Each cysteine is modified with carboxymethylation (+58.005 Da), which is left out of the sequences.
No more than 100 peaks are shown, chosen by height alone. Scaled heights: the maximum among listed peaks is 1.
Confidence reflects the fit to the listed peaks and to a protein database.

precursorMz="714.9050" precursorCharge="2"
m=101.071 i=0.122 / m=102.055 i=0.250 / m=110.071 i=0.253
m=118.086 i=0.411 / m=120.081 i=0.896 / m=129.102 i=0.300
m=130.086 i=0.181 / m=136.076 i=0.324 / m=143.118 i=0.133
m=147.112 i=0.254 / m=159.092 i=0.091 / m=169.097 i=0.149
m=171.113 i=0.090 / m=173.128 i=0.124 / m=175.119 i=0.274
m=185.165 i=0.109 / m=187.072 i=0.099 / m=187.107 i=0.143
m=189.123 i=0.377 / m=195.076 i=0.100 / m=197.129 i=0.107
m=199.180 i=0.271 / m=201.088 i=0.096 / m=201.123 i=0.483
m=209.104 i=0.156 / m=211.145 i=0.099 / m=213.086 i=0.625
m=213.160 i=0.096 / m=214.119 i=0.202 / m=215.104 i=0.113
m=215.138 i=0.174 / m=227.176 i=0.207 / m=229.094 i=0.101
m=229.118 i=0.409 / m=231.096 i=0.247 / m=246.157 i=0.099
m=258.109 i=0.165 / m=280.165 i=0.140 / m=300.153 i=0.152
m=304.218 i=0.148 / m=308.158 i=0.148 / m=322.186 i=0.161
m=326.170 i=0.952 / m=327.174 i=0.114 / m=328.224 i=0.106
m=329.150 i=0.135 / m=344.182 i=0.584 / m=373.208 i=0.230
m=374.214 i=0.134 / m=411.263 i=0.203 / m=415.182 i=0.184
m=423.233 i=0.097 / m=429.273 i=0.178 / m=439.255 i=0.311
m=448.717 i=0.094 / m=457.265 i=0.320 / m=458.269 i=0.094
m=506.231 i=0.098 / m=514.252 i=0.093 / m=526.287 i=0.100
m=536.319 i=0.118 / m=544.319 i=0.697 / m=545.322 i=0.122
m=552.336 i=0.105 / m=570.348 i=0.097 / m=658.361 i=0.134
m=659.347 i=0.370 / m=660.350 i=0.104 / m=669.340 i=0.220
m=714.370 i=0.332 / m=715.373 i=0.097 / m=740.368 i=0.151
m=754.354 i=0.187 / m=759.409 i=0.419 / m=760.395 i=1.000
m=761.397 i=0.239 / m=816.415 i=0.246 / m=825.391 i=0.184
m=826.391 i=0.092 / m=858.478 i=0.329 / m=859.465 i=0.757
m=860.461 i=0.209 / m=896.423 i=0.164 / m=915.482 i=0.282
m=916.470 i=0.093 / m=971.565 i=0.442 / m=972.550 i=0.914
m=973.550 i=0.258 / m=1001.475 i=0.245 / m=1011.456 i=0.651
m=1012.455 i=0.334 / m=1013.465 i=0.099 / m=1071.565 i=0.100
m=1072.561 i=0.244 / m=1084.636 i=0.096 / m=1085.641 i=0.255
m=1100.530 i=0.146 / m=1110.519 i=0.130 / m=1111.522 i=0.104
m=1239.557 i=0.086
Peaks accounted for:
- 175.119: y1 +R
- 246.157: y2 +A
- 544.319: y5 +GLQ
- 659.347: y6 +N(deam)
- 760.395: y7 +T
- 859.465: y8 +V
- 972.550: y9 +L
- 1085.641: y10 +I
- 231.096: b2 +ET
- 344.182: b3 +L
- 457.265: b4 +I
- 570.348: b5 +L
- 213.086: b2-H2O
- 326.170: b3-H2O
- 439.255: b4-H2O
- 552.336: b5-H2O
- 102.055: a1
- 429.273: a4
- 328.224: TLI internal
- 101.071: Q immonium
- 327.174: b3-H2O iso1
- 458.269: b4 iso1
- 545.322: y5 iso1
- 660.350: y6 iso1
- 761.397: y7 iso1
- 860.461: y8 iso1
- 973.550: y9 iso1
Putative peptide: ETLILVTN(deam)GLQAR (0.98)
Chemical formula: C62H109N17O21 | Matched intensity: 39% | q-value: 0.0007 | Order taken from the database: E1-T2, G9-Q11

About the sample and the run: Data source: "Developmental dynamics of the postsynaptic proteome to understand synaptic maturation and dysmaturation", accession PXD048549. Organisms in this study: Callithrix jacchus and Mus musculus. The study tracks how the protein composition of the postsynaptic density changes during brain development in mice (2 to 12 weeks) and common marmosets (0 to 24 months) using label-free proteomics of purified postsynaptic density fractions. This dataset holds a single marmoset brain run, so it supports no within-dataset comparison. Experimental condition: health: normal; time: adult; extract: postsynaptic density fraction. Proteolytic enzyme: trypsin. The instrument in this experiment was Q Exactive HF-X; ions were fragmented by HCD.